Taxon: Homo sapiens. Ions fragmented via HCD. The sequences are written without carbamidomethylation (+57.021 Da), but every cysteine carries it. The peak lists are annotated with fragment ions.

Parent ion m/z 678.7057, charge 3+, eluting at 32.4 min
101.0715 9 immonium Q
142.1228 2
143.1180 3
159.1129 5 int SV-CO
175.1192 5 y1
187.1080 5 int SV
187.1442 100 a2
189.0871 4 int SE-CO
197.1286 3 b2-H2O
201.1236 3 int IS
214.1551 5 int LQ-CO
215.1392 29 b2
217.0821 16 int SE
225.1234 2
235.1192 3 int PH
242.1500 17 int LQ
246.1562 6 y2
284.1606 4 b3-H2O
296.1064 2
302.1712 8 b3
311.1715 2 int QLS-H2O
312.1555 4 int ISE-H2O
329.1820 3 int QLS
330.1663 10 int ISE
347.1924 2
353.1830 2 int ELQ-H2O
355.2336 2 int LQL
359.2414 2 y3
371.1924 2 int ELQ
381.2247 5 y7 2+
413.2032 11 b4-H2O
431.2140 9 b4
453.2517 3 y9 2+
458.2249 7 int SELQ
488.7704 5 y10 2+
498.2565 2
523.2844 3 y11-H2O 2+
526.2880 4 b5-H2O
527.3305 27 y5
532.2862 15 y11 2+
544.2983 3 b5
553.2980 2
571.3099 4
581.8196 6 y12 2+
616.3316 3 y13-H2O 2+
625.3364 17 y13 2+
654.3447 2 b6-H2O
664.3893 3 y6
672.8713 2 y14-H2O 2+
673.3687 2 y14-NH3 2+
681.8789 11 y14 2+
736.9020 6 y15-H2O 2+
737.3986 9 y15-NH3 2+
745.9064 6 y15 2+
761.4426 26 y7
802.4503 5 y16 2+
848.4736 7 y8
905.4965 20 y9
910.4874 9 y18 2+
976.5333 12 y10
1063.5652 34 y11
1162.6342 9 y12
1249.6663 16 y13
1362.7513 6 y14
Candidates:
#1 TISELQLSVSAGSPHPAIAR (prob. 0.99)
PTMs: none; Matched intensity: 96%; Backbone bonds with an ion: 17 of 19; Order not fixed by the main ion series: T1-I2, P16-A17